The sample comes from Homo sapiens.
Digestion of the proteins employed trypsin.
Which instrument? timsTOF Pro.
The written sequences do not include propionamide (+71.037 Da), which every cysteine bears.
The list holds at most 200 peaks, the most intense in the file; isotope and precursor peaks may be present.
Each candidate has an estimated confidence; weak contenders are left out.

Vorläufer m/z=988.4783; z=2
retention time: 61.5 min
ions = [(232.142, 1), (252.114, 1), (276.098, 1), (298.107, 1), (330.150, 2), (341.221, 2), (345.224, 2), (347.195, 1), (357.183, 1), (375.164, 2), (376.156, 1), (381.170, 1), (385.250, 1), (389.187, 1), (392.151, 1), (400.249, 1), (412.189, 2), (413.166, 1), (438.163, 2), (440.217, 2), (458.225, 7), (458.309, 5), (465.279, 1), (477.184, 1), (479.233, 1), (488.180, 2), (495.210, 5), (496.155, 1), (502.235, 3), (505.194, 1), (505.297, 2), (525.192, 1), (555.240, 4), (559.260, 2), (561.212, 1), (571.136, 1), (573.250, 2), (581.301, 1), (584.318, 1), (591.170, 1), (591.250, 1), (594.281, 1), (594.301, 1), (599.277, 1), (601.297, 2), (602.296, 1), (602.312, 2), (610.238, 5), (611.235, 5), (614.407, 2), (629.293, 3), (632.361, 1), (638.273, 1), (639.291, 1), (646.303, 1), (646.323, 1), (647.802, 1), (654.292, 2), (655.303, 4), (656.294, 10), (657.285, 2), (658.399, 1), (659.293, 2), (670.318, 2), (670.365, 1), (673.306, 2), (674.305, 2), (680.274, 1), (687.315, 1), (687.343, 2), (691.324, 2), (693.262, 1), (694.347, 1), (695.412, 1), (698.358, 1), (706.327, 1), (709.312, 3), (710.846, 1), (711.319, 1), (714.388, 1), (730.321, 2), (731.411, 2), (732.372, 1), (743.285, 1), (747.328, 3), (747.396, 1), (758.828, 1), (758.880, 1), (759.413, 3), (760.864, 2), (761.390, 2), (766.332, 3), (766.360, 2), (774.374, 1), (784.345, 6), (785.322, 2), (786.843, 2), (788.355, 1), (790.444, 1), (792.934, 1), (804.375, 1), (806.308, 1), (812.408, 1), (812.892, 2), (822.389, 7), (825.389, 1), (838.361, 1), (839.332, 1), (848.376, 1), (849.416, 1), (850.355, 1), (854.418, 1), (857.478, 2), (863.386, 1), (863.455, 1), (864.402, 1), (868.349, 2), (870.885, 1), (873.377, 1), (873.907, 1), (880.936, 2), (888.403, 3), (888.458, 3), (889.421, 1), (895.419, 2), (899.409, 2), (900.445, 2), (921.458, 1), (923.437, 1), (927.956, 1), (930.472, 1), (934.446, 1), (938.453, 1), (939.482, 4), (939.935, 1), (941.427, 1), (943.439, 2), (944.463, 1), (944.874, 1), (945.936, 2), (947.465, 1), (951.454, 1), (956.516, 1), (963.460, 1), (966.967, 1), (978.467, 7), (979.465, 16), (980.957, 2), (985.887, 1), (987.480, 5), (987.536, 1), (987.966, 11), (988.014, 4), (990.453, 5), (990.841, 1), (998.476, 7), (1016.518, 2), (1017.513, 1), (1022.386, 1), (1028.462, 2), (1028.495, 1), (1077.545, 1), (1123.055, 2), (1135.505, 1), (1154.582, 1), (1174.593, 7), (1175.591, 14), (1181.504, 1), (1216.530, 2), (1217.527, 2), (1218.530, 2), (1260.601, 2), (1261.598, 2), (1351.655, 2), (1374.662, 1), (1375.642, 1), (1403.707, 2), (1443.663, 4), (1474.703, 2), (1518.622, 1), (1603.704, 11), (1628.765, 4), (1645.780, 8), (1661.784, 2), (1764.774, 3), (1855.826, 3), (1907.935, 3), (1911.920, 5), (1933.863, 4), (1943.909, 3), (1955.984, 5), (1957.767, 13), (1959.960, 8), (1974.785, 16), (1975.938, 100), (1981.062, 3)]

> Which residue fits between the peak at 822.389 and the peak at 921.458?
For a gap of 99.069, the match is valine (V), with residue mass 99.068.

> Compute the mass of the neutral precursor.
Evaluating 2 × (m/z − 1.00728) gives 1974.942 Da.

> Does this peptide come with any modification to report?
Modifications to report: none.

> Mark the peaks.
- 1975.938: parent
- 979.465: parent-H2O++
- 656.294: b6-H2O
- 822.389: y6
- 1174.593: y10
- 998.476: b9
- 458.225: b4
- 978.467: y8
- 784.345: b7-H2O
- 610.238: y4
- 495.210: y3
- 555.240: b5-H2O
- 1628.765: y14-H2O
- 502.235: internal LVDC
- 709.312: y5
- 674.305: b6
- 440.217: b4-H2O
- 785.322: b7-NH3
- 1403.707: y12
- 573.250: b5
- 657.285: b6-NH3
- 899.409: b8
- 1154.582: b11
- 1077.545: y9
- 646.303: a6
- 804.375: y6-H2O
- 921.458: y7

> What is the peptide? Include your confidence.
1) ESLQDTQPVGVLVDCCK (99%)

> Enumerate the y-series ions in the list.
y3, y4, y5, y6, y7, y8, y9, y10 and y12.

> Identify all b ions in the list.
b4, b5, b6, b8, b9 and b11.